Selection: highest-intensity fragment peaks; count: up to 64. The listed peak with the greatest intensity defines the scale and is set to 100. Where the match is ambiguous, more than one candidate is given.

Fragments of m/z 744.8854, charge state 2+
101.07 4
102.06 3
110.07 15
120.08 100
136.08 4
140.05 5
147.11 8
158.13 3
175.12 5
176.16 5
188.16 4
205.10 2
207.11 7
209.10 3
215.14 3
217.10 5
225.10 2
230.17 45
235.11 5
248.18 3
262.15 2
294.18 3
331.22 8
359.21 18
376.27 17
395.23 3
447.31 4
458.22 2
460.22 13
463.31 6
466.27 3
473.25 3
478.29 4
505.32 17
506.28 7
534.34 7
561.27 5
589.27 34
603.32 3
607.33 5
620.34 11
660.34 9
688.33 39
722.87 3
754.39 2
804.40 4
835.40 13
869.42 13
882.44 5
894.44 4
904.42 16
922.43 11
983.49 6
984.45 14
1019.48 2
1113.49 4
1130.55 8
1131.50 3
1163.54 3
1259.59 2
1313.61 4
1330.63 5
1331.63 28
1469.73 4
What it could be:
- [TMT6plex]-EFTFDDEK[TMT6plex] (99%)
Monoisotopic mass: 1487.7550 Da | Mass error: +0.9 ppm | Intensity explained: 47% | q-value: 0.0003 | From protein: DUF4476 domain-containing protein (NEMVEDRAFT_v1g244111, A7SBE4) | Position in protein: 48-55 | Order not shown by the fragments: none
Matched peaks: 120.08 is immonium F; 230.17 is cleaved tag; 359.21 is b1; 505.32 is y2; 376.27 is y1; 984.45 is b6; 869.42 is b5; 620.34 is y3; 331.22 is a1; 1130.55 is y7; 506.28 is b2; 983.49 is y6; 882.44 is y5; 607.33 is b3; 478.29 is a2; 1113.49 is b7; 603.32 is y3-NH3; 102.06 is immonium E; 754.39 is b4

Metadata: The sample derives from Nematostella vectensis. Recorded for this sample: material: decellularized mesoglea (extracellular matrix). The protein sample was treated with trypsin for digestion. Source instrument: Q Exactive.